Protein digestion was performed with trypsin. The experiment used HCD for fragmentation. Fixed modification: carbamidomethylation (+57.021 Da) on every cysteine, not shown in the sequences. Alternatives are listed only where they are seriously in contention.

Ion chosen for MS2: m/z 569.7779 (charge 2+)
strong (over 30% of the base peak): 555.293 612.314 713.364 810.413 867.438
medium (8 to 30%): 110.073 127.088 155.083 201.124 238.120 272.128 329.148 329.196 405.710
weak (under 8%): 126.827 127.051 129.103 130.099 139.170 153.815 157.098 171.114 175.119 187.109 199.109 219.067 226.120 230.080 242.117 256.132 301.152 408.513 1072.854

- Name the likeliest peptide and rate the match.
  GDVGPTGPEGPR
Match confidence: near certain

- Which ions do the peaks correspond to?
  - 175.119: y1
- 329.196: y3
- 555.293: y5
- 612.314: y6
- 713.364: y7
- 810.413: y8
- 405.710: y8²⁺
- 867.438: y9
- 272.128: b3
- 329.148: b4
- 301.152: a4
- 127.088: internal GP-CO
- 129.103: internal VG-CO
- 155.083: internal GP
- 157.098: internal VG
- 171.114: internal PT-CO
- 199.109: internal PT
- 238.120: internal GPT-H2O
- 256.132: internal GPT

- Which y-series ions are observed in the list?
  y1, y3, y5, y6, y7, y8 and y9.

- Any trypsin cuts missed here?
  None were missed.

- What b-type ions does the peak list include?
  b3 and b4.

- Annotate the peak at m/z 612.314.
  The annotation at m/z 612.314 is y6, which stands for the last 6 residues (GPEGPR), charge 1+.